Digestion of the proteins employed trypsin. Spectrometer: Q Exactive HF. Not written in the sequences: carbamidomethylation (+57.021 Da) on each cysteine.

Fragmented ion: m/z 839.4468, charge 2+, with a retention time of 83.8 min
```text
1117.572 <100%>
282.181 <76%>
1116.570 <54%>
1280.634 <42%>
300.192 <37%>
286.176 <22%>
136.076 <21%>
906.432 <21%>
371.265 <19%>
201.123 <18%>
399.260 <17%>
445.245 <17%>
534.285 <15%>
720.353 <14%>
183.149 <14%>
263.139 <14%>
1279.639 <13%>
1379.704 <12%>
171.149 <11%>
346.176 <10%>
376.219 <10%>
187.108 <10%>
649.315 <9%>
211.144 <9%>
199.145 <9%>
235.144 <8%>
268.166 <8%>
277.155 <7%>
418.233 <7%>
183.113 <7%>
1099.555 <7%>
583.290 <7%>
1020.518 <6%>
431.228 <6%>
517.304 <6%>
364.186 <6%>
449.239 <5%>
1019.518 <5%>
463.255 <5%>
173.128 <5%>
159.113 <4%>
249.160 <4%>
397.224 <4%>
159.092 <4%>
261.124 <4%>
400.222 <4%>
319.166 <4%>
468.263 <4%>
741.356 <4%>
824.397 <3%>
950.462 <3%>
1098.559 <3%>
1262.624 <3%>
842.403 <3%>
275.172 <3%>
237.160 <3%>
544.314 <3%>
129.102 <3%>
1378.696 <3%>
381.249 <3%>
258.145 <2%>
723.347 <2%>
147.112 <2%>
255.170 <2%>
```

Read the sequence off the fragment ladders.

Precursor (2+) at m/z 839.4468: neutral mass 1676.879 Da.

y series from the C-terminal end, starting value H2O + H+ (19.018):
y1 147.112: +128.094 = K
y2 275.172: +128.060 = Q
y3 376.219: +101.047 = T
y5 534.285: +158.066 = maybe A + S, or G + T; order not shown
y6 649.315: +115.030 = D
y7 720.353: +71.038 = A
y8 906.432: +186.079 = W
y9 1019.518: +113.086 = L/I
y10 1116.570: +97.052 = P
y11 1279.639: +163.069 = Y
y12 1378.696: +99.057 = V
From the end of the y ladder to the whole peptide (MH+): 299.19 = an unread stretch

Beginning at a proton (1.007), read the b ions from the N-terminus:
b2 201.123: +200.116 = maybe L/I + S, or T + V; order not shown
b3 300.192: +99.069 = V
b4 399.260: +99.068 = V

Reading, N- to C-terminus: [gap 200.116]VVYPLWAD[gap 158.066]TQK (unresolved stretches are given as masses). Each L may be isoleucine.

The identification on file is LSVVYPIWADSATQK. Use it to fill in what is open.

The gap of 200.116 is LS, calculated 200.116.
The gap of 158.066 is SA, calculated 158.069.
Its calculated mass is 1676.877 Da, and the precursor gives 1676.879.

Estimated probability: 0.99
Fragment matches: 129.102: y1-H2O, 136.076: immonium Y, 147.112: y1, 159.092: immonium W, 159.113: internal-SV-CO, 171.149: internal-VV-CO, 173.128: a2, 183.113: b2-H2O, 183.149: internal-PI-CO, 187.108: internal-SV, 199.145: internal-VV, 201.123: b2, 211.144: internal-PI, 235.144: internal-VY-CO, 258.145: y2-NH3, 261.124: internal-YP, 263.139: internal-VY, 268.166: internal-SVV-H2O, 275.172: y2, 282.181: b3-H2O, 286.176: internal-SVV, 300.192: b3, 371.265: a4, 376.219: y3, 381.249: b4-H2O, 397.224: internal-PIW, 399.260: b4, 449.239: internal-SVVY, 468.263: internal-PIWA, 534.285: y5, 544.314: b5-H2O, 583.290: internal-PIWAD, 649.315: y6, 720.353: y7, 906.432: y8, 1019.518: y9, 1020.518: y9 M+1, 1098.559: y10-H2O, 1116.570: y10, 1279.639: y11, 1378.696: y12